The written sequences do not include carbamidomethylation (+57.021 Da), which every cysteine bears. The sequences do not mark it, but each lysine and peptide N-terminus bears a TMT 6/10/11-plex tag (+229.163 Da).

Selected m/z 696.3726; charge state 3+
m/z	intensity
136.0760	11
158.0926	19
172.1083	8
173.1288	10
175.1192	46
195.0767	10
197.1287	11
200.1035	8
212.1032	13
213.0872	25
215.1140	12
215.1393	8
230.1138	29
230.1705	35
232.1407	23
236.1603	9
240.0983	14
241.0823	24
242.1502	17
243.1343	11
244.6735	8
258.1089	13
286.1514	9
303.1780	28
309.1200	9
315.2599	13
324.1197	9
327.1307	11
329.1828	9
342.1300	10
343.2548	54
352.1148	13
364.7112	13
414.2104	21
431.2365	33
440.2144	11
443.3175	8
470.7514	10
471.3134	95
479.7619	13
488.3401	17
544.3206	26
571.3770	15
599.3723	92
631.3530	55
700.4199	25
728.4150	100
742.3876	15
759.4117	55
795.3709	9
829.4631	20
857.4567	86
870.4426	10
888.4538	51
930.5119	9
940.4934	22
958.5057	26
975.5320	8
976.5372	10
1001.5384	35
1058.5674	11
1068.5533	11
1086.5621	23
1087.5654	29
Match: LQQEETQLEQSIQAGR
Confidence: 99%
Chemical formula: C84[13C]4H148N25[15N]O32; Calculated mass: 2086.0858 Da; Precursor error: +4.9 ppm; Matched intensity: 83%; Backbone bonds with an ion: 15 of 15; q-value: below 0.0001; Source protein: Epidermal growth factor receptor substrate 15-like 1 (Eps15l1, Q60902); Taxon: Mus musculus; Order not fixed by the main ion series: none
Matched peaks: b4 728.4150, b2 471.3134, b3 599.3723, b5 857.4567, y6 631.3530, y7 759.4117, b1 343.2548, y8 888.4538, y1 175.1192, cleaved tag 230.1705, y9 1001.5384, y4 431.2365, internal TQ 230.1138, b7 M+1 1087.5654, y3 303.1780, b6 958.5057, y5 544.3206, a4 700.4199, b7 1086.5621, y2 232.1407, b6-H2O 940.4934, y4-NH3 414.2104, a5 829.4631, y1-NH3 158.0926, internal QL 242.1502, y7-NH3 742.3876, a3 571.3770, internal QE-H2O 240.0983, internal TQ-H2O 212.1032, a1 315.2599, internal QE 258.1089, y2-NH3 215.1140, a7 1058.5674, internal LE 243.1343, b7-H2O 1068.5533, y8-H2O 870.4426, a6 930.5119, internal QSI 329.1828, y3-NH3 286.1514, internal QA 200.1035, a2 443.3175, internal QA-CO 172.1083, internal LE-CO 215.1393

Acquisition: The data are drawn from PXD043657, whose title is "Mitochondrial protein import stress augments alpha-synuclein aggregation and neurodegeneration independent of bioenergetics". Sample source (organism): Mus musculus. Experimental condition: material: spinal cord, Triton X-100 insoluble fraction; extract: 0.5% Triton X-100 insoluble fraction. The protease here was trypsin. Instrument | Orbitrap Fusion Lumos.